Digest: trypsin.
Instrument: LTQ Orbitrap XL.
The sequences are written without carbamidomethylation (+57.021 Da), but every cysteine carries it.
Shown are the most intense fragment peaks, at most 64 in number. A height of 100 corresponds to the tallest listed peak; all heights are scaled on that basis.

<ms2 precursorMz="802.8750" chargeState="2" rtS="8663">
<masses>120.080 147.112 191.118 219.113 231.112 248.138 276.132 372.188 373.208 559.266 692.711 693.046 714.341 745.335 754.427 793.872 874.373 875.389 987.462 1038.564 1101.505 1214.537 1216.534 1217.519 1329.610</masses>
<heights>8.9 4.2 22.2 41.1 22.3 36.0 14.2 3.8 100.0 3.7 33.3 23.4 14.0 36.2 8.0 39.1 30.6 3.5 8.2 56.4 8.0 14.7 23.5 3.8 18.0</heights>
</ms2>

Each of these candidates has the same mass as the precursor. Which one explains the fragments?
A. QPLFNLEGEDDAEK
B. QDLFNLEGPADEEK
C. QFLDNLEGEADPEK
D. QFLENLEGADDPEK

C, i.e. QFLDNLEGEADPEK.

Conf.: 0.99
Fragment assignments: {"120.080": "immonium F", "147.112": "y1", "248.138": "a2", "276.132": "b2", "372.188": "b3-NH3", "373.208": "y3", "559.266": "y5", "714.341": "b6-NH3", "745.335": "y7", "793.872": "parent-H2O²⁺", "874.373": "y8", "987.462": "y9", "1101.505": "y10", "1214.537": "b11-H2O", "1216.534": "y11", "1329.610": "b12"}